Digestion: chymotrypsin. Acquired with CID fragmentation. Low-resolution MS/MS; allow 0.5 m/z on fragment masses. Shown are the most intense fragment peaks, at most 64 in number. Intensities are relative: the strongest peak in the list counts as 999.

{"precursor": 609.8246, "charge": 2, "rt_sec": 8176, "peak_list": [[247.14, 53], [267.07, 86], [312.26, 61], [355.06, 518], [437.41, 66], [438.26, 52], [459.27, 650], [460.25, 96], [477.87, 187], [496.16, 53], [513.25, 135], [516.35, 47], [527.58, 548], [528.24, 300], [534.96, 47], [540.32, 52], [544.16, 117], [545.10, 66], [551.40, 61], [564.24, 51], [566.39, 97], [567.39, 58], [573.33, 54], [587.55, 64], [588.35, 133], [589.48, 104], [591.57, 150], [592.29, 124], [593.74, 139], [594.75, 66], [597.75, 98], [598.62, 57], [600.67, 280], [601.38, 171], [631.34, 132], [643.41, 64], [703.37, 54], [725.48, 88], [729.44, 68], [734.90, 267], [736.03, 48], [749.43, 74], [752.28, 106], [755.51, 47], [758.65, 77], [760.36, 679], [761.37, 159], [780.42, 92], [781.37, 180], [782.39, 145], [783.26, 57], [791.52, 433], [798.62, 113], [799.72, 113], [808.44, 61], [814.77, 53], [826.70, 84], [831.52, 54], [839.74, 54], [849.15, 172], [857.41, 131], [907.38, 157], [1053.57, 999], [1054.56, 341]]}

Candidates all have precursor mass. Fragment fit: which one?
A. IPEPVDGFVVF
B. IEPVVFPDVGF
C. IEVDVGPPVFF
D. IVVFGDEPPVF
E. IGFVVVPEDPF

Option D, IVVFGDEPPVF. The counts of b and y ions that match are 3 for A, 4 for B, 1 for C, 10 for D and 3 for E.

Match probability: 99%
Identified fragments: 1053.57: b10, 760.36: y7, 459.27: y4 or b4, 1054.56: b10 13C, 600.67: precursor-H2O 2+, 761.37: y7 13C, 907.38: y8, 588.35: y5, 631.34: b6, 857.41: b8, 312.26: b3, 703.37: y6, 247.14: y2-H2O, 516.35: b5